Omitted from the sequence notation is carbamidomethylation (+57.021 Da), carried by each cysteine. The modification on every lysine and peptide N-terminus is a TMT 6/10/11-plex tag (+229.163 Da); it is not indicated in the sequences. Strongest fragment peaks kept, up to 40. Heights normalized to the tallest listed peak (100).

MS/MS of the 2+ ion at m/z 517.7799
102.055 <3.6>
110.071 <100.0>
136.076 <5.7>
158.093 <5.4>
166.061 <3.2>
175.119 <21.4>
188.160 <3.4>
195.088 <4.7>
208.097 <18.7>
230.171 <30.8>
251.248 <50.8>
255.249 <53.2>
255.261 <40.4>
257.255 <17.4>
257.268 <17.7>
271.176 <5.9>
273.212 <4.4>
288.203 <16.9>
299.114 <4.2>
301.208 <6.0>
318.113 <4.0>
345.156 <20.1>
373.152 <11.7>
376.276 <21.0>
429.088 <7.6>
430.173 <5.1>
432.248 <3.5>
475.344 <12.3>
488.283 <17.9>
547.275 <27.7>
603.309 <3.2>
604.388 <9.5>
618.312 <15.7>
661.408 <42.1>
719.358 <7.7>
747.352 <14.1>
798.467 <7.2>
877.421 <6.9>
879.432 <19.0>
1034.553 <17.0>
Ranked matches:
1. AMDAELR 99%
Molecular formula: C40[13C]4H76N11[15N]O14S | Calculated monoisotopic mass: 1033.5429 Da | Intensity explained: 30% | Bonds covered: 6 of 6 | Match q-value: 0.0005 | Protein's organism: Cyprinodon variegatus
Labelled peaks: [(102.055, "imm(E)"), (158.093, "y1-NH3"), (175.119, "y1"), (230.171, "tag ion"), (271.176, "y2-NH3"), (273.212, "a1"), (288.203, "y2"), (301.208, "b1"), (318.113, "internal MDA"), (432.248, "b2"), (488.283, "y4"), (547.275, "b3"), (603.309, "y5"), (618.312, "b4"), (719.358, "a5"), (747.352, "b5"), (1034.553, "prec")]

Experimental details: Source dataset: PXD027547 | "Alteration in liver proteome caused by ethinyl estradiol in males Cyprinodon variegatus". Sampled organism(s): Cyprinodon variegatus. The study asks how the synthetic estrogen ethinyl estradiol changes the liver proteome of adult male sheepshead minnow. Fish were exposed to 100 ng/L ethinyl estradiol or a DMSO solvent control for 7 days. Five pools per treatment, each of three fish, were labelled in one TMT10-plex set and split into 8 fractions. Experimental condition: run type: fraction series; material: liver; sex: male; TMT mix: 5 ethinyl estradiol 100 ng/L pools and 5 solvent control (DMSO) pools; time: 7 days exposure. The digesting enzyme was trypsin. MS instrument: LTQ Orbitrap Elite.